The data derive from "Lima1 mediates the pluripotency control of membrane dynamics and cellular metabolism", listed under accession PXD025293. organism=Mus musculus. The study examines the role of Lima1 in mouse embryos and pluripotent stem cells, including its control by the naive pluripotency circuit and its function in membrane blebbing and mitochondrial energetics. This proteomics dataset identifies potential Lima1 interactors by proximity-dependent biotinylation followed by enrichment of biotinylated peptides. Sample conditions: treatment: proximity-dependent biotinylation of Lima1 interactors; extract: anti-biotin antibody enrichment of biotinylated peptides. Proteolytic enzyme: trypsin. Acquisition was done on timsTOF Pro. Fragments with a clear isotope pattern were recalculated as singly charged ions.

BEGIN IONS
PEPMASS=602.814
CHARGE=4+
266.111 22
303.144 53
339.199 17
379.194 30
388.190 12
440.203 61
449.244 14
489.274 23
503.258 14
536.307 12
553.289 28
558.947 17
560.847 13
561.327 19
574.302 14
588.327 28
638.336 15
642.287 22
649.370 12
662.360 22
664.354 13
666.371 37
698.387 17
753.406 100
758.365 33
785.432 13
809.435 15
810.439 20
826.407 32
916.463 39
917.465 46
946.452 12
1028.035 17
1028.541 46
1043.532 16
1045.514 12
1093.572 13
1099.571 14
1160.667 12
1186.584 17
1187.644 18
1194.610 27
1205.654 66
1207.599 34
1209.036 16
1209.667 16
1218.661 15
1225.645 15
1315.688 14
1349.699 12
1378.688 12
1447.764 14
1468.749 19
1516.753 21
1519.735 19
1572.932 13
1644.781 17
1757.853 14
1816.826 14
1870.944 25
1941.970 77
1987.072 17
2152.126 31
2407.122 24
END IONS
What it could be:
- AQGPLAILEHFDTVYSILHHF [near certain, 99%]
PTMs: none; Formula: C114H166N28O30; Protein: Condensin complex subunit 1 (Ncapd2, Q8K2Z4); Protein positions: 50-70; Organism: Mus musculus; Order not shown by the fragments: A1-G3, F11-V14, H20-F21
Assignments: 303.144 y2, 440.203 y3, 553.289 y4, 666.371 y5, 753.406 y6, 916.463 y7, 1378.688 y11, 758.365 y12^2, 1644.781 y13, 1757.853 y14, 1870.944 y15, 1941.970 y16, 1028.035 y17^2, 2152.126 y18, 449.244 b5-18, 339.199 internal-GPLA